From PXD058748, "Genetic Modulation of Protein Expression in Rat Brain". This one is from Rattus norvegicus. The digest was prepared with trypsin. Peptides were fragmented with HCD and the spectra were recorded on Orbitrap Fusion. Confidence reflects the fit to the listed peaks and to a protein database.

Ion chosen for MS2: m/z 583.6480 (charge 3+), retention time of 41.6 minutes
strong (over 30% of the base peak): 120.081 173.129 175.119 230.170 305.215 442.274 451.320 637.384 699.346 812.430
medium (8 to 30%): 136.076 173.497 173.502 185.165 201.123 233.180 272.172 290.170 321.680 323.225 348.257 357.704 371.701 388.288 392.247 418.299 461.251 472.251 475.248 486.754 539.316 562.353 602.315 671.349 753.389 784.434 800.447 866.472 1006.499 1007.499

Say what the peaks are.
{"y1": 451.320, "b3": 699.346, "b4": 812.430, "cleaved tag": 305.215, "imm(F)": 120.081, "y3": 637.384, "y4": 800.447, "imm(Y)": 136.076, "b2": 539.316, "b1": 392.247, "y2-H2O": 562.353, "a4": 784.434, "b5++": 475.248, "a3": 671.349}

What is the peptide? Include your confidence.
(+304.21)-SFC(+57.02)LHYGEK(+304.21)
Assignment confidence: high, 99%